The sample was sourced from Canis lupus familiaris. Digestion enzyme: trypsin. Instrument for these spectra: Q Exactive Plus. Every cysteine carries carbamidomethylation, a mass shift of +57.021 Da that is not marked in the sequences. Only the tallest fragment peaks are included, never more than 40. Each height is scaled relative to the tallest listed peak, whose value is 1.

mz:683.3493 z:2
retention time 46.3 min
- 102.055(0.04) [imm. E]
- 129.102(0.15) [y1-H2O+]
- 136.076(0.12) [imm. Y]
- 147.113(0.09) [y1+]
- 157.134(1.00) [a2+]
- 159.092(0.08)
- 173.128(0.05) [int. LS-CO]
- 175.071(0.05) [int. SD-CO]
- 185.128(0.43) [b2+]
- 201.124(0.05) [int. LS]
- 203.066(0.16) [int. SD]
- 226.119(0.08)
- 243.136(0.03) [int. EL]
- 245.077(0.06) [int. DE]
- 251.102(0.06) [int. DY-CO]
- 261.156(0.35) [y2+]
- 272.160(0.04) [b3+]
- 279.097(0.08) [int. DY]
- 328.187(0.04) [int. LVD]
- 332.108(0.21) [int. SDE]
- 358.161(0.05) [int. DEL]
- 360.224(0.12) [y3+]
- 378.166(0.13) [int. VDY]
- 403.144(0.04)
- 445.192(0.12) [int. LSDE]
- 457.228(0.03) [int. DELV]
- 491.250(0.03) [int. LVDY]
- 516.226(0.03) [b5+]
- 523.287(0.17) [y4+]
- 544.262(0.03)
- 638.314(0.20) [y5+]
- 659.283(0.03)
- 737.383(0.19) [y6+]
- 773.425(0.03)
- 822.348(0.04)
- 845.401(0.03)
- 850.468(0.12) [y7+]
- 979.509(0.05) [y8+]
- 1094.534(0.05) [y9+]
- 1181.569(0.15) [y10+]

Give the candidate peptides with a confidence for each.
ALSDELVDYVNK
Chance of being right: 99%
Other possibilities: none in contention

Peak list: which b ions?
b2, b3 and b5.

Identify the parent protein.
Cathepsin B (A0A8C0TG06), residues 25 to 36; number of other genes with the same peptide: 5.

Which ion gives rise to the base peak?
The identity of the m/z 157.134 peak is a2+: the first 2 residues (AL), charge 1+, minus CO.